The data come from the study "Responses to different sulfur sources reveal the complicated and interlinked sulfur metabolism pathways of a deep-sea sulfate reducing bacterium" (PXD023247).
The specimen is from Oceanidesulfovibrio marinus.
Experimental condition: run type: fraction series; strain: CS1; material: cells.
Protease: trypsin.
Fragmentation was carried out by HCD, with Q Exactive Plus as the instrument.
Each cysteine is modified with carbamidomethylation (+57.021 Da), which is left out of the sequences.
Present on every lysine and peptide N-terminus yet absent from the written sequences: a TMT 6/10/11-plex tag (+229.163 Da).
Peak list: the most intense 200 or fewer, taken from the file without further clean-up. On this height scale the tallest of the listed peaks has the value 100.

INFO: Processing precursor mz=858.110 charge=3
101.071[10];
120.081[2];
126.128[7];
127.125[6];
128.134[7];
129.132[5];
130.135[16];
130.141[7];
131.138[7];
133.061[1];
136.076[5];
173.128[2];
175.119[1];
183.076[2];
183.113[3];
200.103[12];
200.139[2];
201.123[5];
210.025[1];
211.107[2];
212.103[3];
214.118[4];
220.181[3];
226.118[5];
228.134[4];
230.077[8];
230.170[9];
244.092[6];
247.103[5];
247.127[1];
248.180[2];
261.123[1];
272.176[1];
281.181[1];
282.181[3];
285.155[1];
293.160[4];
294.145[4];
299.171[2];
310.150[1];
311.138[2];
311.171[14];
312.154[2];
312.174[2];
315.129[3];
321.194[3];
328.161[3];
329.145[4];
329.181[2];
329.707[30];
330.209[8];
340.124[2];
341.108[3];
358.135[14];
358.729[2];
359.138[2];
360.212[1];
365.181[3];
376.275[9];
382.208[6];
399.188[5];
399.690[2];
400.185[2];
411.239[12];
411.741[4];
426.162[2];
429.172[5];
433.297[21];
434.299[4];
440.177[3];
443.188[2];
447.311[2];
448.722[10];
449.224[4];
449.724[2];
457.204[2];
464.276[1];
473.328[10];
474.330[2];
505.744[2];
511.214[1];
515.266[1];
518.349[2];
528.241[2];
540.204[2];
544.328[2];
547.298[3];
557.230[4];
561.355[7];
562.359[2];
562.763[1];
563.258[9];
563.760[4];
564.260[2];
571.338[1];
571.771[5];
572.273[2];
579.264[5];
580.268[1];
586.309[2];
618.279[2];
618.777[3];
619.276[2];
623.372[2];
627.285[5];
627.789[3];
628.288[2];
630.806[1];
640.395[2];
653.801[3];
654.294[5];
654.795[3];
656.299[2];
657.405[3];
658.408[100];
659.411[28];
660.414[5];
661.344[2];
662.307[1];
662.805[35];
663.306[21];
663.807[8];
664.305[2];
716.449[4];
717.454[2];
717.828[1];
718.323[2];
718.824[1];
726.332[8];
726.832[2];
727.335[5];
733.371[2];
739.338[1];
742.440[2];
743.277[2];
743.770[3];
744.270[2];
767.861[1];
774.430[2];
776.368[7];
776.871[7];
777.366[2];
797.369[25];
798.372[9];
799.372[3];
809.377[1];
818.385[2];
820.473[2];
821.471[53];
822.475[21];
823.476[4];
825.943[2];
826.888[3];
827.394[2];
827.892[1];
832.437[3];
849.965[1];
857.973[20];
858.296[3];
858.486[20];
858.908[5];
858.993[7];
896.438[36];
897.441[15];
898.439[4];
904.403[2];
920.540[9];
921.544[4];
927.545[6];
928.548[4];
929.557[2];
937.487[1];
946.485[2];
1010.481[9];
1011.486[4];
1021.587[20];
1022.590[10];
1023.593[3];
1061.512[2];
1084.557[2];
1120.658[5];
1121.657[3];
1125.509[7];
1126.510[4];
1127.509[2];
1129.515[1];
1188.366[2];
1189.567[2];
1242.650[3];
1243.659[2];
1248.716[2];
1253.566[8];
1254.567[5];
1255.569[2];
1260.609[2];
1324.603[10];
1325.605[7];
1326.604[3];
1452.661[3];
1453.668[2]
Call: SM(+15.99)DFAVNDQAQVTVYPQGK [secure]
Modifications: oxidation on M2 | Theoretical neutral mass: 2571.3045 Da | Explained intensity: 66% | Backbone bonds with an ion: 16 of 18 | Stretches of unproven order: S1-D3
Matched peaks: 101.071 -> Imm-Q; 120.081 -> Imm-F; 126.128 -> tag reporter; 127.125 -> tag reporter; 128.134 -> tag reporter; 129.132 -> tag reporter; 130.135 -> tag reporter; 130.141 -> tag reporter; 131.138 -> tag reporter; 136.076 -> Imm-Y; 173.128 -> int(VT-CO); 183.113 -> int(VT-H2O); 200.103 -> int(QA); 200.139 -> int(QV-CO); 201.123 -> int(VT); 214.118 -> int(VN); 226.118 -> int(PQ); 228.134 -> int(QV); 230.077 -> int(ND); 230.170 -> cleaved tag; 244.092 -> int(DQ); 261.123 -> int(YP); 281.181 -> y(3)++; 285.155 -> int(AVN); 299.171 -> int(AQV); 311.171 -> int(QVT-H2O); 312.174 -> int(QVT-H2O) isotope; 315.129 -> int(DQA); 321.194 -> y(4)-NH3++; 328.161 -> int(QAQ); 329.145 -> int(VND); 329.181 -> int(QVT); 329.707 -> y(4)++; 330.209 -> y(4)++ isotope; 358.135 -> int(NDQ); 359.138 -> int(NDQ) isotope; 376.275 -> y(1); 400.185 -> int(AVND); 411.239 -> y(5)++; 411.741 -> y(5)++ isotope; 429.172 -> int(NDQA); 433.297 -> y(2); 434.299 -> y(2) isotope; 443.188 -> int(DQAQ); 457.204 -> int(VNDQ); 515.266 -> b(3)-CH4SO; 544.328 -> y(3)-NH3; 561.355 -> y(3); 562.359 -> y(3) isotope; 579.264 -> b(3); 580.268 -> b(3) isotope; 640.395 -> y(4)-H2O; 658.408 -> y(4); 659.411 -> y(4) isotope; 660.414 -> y(4) 2nd isotope; 726.332 -> b(4); 727.335 -> b(4) isotope; 733.371 -> b(5)-CH4SO; 797.369 -> b(5); 798.372 -> b(5) isotope; 799.372 -> b(5) 2nd isotope; 821.471 -> y(5); 822.475 -> y(5) isotope; 823.476 -> y(5) 2nd isotope; 832.437 -> b(6)-CH4SO; 896.438 -> b(6); 897.441 -> b(6) isotope; 898.439 -> b(6) 2nd isotope; 920.540 -> y(6); 921.544 -> y(6) isotope; 946.485 -> b(7)-CH4SO; 1010.481 -> b(7); 1011.486 -> b(7) isotope; 1021.587 -> y(7); 1022.590 -> y(7) isotope; 1023.593 -> y(7) 2nd isotope; 1061.512 -> b(8)-CH4SO; 1120.658 -> y(8); 1121.657 -> y(8) isotope; 1125.509 -> b(8); 1126.510 -> b(8) isotope; 1127.509 -> b(8) 2nd isotope; 1189.567 -> b(9)-CH4SO; 1248.716 -> y(9); 1253.566 -> b(9); 1254.567 -> b(9) isotope; 1255.569 -> b(9) 2nd isotope; 1260.609 -> b(10)-CH4SO; 1324.603 -> b(10); 1325.605 -> b(10) isotope; 1326.604 -> b(10) 2nd isotope; 1452.661 -> b(11); 1453.668 -> b(11) isotope